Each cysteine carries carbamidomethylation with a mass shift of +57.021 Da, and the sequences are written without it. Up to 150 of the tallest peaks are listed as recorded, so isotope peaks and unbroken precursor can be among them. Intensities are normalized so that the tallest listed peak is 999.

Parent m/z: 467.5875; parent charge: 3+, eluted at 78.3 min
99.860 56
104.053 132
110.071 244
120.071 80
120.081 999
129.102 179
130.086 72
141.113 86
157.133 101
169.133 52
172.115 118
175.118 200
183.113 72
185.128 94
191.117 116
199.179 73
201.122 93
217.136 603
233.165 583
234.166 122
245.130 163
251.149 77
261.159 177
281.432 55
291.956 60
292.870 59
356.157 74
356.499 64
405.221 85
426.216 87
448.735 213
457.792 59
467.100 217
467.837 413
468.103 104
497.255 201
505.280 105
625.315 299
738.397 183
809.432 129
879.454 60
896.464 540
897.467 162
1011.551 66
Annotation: 175.118 y1, 426.216 y3, 497.255 y4, 625.315 y5, 738.397 y6, 809.432 y7, 405.221 y7++, 896.464 y8, 448.735 y8++, 261.159 b2, 505.280 b4, 233.165 a2, 157.133 int. AL-CO, 183.113 int. IS-H2O, 185.128 int. AL, 201.122 int. IS, 217.136 int. IM-CO, 245.130 int. IM, 104.053 immonium M, 110.071 immonium H, 120.081 immonium F, 234.166 a2 iso1, 897.467 y8 iso1
Matches:
1. FIMISALQAHNR (confident, 99%)
Molecular formula: C62H101N19O16S
Monoisotopic mass: 1399.7394 Da
Share of listed intensity explained: 72%
Bonds covered: 8 of 11
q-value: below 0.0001
Source protein: Epimerase (BATR1942_02740, A0ABM5LUL8)
Position in protein: 108-119
Neutral mass: 1399.741 Da

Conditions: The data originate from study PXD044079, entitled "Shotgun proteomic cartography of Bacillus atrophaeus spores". The sample under study is from Bacillus atrophaeus ATCC 9372. Sample conditions: strain: ATCC 9372; material: spores; extract: SDS-PAGE single band, trypsin digest. The digestion used trypsin. Acquired on Q Exactive HF.